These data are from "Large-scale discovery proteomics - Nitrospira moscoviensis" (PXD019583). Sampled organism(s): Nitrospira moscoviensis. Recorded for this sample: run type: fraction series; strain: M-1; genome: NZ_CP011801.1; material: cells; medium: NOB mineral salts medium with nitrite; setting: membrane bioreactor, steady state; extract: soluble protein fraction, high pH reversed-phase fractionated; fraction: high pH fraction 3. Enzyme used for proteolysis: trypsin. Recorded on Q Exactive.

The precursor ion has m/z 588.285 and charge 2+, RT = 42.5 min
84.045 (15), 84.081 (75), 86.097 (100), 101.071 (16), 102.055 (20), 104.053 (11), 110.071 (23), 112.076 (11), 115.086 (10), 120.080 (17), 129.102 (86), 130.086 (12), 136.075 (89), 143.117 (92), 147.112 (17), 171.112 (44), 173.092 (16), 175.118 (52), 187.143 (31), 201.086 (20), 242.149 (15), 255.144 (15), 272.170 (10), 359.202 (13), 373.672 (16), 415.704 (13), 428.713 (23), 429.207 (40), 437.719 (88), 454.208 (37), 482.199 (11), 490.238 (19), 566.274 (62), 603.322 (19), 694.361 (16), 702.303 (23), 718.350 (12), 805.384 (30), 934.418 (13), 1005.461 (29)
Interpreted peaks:
| m/z | ion |
|---|---|
| 175.118 | y1 |
| 272.170 | y2 |
| 359.202 | y3 |
| 490.238 | y4 |
| 603.322 | y5 |
| 718.350 | y6 |
| 805.384 | y7 |
| 934.418 | y8 |
| 1005.461 | y9 |
| 171.112 | b2 |
| 242.149 | b3 |
| 255.144 | y2-NH3 |
| 143.117 | a2 |
| 84.045 | E-H2O immonium |
| 86.097 | L/I immonium |
| 102.055 | E immonium |
| 104.053 | M immonium |
Putative peptide: GIAESDIMSPR
Match probability: 0.99
Elemental formula: C48H82N14O18S; Monoisotopic mass: 1174.5652 Da; Intensity explained: 40%; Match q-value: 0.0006; Order not shown by the fragments: G1-I2